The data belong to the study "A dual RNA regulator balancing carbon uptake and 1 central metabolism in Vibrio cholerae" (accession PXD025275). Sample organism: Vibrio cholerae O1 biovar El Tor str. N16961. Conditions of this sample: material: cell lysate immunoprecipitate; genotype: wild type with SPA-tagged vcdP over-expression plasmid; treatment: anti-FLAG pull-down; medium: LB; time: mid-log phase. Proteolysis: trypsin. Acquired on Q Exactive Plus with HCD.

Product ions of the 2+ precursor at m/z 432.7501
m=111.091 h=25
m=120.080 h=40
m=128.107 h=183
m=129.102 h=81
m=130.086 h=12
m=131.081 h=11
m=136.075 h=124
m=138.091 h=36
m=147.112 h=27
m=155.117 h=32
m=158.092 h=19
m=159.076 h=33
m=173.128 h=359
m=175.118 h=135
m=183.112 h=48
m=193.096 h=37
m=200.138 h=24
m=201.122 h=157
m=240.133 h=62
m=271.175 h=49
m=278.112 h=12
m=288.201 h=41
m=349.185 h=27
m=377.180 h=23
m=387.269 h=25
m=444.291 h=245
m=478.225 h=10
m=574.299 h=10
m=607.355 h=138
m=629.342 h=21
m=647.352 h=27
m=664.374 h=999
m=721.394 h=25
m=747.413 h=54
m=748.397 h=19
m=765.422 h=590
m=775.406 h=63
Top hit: VTGYGVIR
Estimated confidence: 99%
Modifications: none
Elemental formula: C39H65N11O11
Calculated monoisotopic mass: 863.4865 Da
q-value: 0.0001
From protein: Crossover junction endodeoxyribonuclease RuvC (ruvC, Q9KR00)
Location: 13-20
Neutral mass: 863.486 Da
Stretches of unproven order: none
Fragment assignments: y1 = 175.118, y2 = 288.201, y3 = 387.269, y4 = 444.291, y5 = 607.355, y6 = 664.374, y7 = 765.422, b2 = 201.122, b5 = 478.225, y1-NH3 = 158.092, y2-NH3 = 271.175, y6-NH3 = 647.352, y7-H2O = 747.413, y7-NH3 = 748.397, b2-H2O = 183.112, b3-H2O = 240.133, a2 = 173.128, internal TG-CO = 131.081, internal TG = 159.076, internal GYG = 278.112, internal GYGV = 377.180, imm Y = 136.075